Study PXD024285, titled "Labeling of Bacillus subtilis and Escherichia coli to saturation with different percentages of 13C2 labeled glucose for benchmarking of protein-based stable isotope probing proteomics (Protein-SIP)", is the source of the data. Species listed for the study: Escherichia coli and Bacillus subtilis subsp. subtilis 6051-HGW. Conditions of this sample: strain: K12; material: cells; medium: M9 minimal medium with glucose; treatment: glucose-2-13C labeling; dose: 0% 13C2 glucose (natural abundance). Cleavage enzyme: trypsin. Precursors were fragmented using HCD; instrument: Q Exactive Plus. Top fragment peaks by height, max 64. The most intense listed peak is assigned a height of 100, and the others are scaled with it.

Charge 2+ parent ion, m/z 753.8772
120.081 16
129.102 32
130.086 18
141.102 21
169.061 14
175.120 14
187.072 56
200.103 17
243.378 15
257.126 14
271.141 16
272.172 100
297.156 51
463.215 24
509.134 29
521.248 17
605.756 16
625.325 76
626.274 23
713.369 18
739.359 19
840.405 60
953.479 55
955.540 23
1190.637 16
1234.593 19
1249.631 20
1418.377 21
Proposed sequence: EGAPAQITLYSDNK
Reliability: 0.99
PTMs: none
Error: +2.4 ppm
Explained intensity: 57%
From protein: Uncharacterized protein YdhJ (ydhJ, P76185)
Species: Escherichia coli
Measured neutral mass: 1505.740 Da
Residues the ladder does not order: E1-G2, P4-Q6, S11-K14
Assigned peaks: 463.215: y4, 626.274: y5, 739.359: y6, 840.405: y7, 953.479: y8, 1249.631: y11, 625.325: y11^2+, 187.072: b2, 129.102: y1-18, 130.086: y1-17, 169.061: b2-18, 200.103: internal AQ, 297.156: internal PAQ